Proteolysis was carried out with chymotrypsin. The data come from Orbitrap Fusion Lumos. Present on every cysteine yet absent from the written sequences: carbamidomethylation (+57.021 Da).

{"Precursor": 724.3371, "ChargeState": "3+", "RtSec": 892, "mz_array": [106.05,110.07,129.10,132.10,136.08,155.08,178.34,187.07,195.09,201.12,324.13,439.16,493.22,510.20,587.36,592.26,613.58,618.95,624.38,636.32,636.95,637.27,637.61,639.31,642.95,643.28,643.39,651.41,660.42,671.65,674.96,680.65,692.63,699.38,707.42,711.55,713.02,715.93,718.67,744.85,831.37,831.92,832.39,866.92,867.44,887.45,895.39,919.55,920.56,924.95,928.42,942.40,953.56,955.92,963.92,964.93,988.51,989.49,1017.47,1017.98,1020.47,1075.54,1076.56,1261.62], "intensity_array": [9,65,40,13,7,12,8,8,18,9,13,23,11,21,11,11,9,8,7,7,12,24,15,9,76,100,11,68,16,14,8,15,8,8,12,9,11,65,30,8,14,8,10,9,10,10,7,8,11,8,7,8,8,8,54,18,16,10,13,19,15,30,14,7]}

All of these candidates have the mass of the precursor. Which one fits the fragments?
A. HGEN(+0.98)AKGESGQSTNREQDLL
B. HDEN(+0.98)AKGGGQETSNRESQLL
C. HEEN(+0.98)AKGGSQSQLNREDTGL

Best fit: A
Matching b and y ions: 13 for A, 4 for B and 3 for C.

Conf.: firm
Peak identities:
| m/z | ion |
|---|---|
| 110.07 | imm. H |
| 963.92 | b18^2 |
| 1075.54 | y9 |
| 718.67 | parent-NH3^3 |
| 439.16 | b4 |
| 510.20 | b5 |
| 1017.98 | y19^2 13C |
| 195.09 | b2 |
| 988.51 | y8 |
| 1020.47 | b19^2 |
| 1017.47 | y19^2 |
| 324.13 | b3 |
| 132.10 | y1 |
| 592.26 | b12^2 |
| 887.45 | y7 |
| 866.92 | y16^2 |